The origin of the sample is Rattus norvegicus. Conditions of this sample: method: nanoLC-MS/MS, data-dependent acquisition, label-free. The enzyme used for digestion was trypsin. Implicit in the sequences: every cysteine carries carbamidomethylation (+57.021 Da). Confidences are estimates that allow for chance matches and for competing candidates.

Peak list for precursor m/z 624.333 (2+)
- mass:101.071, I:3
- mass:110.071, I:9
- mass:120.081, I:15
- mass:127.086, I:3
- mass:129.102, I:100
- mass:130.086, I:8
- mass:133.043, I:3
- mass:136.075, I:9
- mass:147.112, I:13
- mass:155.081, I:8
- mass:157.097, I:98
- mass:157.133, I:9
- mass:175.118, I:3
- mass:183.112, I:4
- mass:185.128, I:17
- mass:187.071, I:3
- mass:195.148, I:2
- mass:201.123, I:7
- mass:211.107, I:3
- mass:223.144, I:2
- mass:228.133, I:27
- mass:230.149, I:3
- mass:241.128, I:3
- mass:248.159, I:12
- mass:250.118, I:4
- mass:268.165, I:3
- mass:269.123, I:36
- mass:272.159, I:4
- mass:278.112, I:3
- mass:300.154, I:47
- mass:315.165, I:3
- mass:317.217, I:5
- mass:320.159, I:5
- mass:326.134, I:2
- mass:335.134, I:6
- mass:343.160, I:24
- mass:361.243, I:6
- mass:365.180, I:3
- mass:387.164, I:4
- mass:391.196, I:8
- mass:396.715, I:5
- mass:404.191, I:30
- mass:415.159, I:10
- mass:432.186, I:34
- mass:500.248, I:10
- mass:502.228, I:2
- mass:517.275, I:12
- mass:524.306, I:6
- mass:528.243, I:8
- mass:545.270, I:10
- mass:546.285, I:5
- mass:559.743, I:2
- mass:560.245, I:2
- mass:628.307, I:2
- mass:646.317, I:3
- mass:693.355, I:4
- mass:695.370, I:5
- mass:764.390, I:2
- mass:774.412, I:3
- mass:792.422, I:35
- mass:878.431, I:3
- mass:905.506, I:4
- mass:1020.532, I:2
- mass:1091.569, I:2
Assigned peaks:
mz,ion
147.112,y1 +K
248.159,y2 +T
361.243,y3 +I
524.306,y4 +Y
695.370,y6 +GN
792.422,y7 +P
396.715,y7 2+
905.506,y8 +L
1020.532,y9 +D
1091.569,y10 +A
546.285,y10 2+
157.097,b1 +(carb)-L
228.133,b2 +A
343.160,b3 +D
130.086,y1-NH3
230.149,y2-H2O
774.412,y7-H2O
129.102,a1
315.165,a3
127.086,int(PG-CO)
155.081,int(PG)
187.071,int(AD)
250.118,int(NY-CO)
268.165,int(LPG)
269.123,int(PGN)
278.112,int(NY)
300.154,int(ADL)
335.134,int(GNY)
391.196,int(NYI)
432.186,int(PGNY)
545.270,int(PGNYI)
646.317,int(PGNYIT)
136.075,imm Y
Possible peptides:
1. (carb)-LADLPGNYITK, probability 85%
Molecular formula: C56H90N14O18 | Explained intensity: 74% | Measured neutral mass: 1246.651 Da